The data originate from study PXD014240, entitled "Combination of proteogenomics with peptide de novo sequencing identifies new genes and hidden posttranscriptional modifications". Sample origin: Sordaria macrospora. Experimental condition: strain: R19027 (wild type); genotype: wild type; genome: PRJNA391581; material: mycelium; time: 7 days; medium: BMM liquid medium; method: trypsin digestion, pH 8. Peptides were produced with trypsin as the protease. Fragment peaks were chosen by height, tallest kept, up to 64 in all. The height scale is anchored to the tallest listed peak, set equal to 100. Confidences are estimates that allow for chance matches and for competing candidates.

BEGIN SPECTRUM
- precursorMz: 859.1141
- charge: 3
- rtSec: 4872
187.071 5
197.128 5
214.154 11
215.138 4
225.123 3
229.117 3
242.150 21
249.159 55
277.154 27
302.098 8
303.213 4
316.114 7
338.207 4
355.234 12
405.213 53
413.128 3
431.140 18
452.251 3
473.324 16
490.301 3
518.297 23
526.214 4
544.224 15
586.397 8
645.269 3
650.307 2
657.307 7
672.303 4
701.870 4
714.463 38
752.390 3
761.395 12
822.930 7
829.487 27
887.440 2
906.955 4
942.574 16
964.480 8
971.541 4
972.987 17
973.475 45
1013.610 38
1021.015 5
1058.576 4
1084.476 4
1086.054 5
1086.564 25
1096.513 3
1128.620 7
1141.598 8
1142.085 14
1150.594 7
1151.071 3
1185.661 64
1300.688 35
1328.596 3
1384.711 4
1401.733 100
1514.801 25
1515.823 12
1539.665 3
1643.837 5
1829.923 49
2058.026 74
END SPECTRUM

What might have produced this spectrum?
YLQLIDGEEITDGDALDQLGLKR
P(correct): 99%

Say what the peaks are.
- 303.21: y2 +KR
- 473.32: y4 +GL
- 586.40: y5 +L
- 714.46: y6 +Q
- 829.49: y7 +D
- 942.57: y8 +L
- 1013.61: y9 +A
- 1128.62: y10 +D
- 1185.66: y11 +G
- 1300.69: y12 +D
- 1401.73: y13 +T
- 1514.80: y14 +I
- 1643.84: y15 +E
- 1829.92: y17 +GE
- 972.99: y18(2+) +D
- 2058.03: y19 +I
- 1086.05: y20(2+) +L
- 277.15: b2 +YL
- 405.21: b3 +Q
- 518.30: b4 +L
- 1384.71: y13-NH3
- 906.96: y17-NH3(2+)
- 964.48: y18-NH3(2+)
- 1021.02: y19-NH3(2+)
- 249.16: a2
- 490.30: a4
- 187.07: internal-GE
- 197.13: internal-IT-H2O
- 214.15: internal-LQ-CO
- 215.14: internal-IT
- 229.12: internal-ID
- 242.15: internal-LQ
- 302.10: internal-DGE
- 316.11: internal-GEE
- 355.23: internal-LQL
- 431.14: internal-DGEE